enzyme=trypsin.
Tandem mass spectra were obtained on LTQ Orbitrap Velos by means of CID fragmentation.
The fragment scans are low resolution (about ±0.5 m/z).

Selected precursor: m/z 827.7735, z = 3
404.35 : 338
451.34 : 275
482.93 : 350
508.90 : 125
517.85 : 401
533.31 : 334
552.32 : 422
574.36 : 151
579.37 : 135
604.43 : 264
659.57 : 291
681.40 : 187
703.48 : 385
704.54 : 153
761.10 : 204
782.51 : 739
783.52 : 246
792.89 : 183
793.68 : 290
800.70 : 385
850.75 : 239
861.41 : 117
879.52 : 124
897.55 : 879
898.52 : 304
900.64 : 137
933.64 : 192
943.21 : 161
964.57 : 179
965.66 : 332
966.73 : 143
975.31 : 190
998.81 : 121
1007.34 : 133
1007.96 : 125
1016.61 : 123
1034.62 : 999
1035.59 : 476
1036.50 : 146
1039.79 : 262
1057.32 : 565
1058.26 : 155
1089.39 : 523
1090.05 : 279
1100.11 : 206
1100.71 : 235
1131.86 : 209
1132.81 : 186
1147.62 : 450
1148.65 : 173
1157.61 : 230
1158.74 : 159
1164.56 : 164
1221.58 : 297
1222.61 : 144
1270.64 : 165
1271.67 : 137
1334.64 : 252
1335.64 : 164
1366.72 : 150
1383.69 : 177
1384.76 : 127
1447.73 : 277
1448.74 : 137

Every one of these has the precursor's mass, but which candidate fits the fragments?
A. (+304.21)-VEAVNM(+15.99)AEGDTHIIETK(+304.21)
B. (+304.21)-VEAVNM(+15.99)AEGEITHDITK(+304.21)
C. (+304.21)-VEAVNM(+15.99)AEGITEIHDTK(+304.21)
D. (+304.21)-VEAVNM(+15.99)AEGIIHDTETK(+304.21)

Pick D, (+304.21)-VEAVNM(+15.99)AEGIIHDTETK(+304.21). How many b and y ions does each candidate match? 16 for A, 15 for B, 17 for C and 25 for D.

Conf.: 0.99
Annotated peaks:
404.35 b1
451.34 y1
482.93 y10^3 or b6^2
517.85 y6^2
533.31 b2
552.32 y2
604.43 b3
659.57 y9^2
681.40 y3
703.48 b4
704.54 b4 isotope
782.51 y4
783.52 y4 isotope
792.89 b12^2
850.75 b13^2
879.52 y5-H2O
897.55 y5
898.52 y5 isotope
964.57 b6
965.66 b15^2
975.31 y15^2
1034.62 y6
1039.79 y16^2
1147.62 y7
1148.65 y7 isotope
1164.56 b8
1221.58 b9
1222.61 b9 isotope
1334.64 b10
1335.64 b10 isotope
1447.73 b11
1448.74 b11 isotope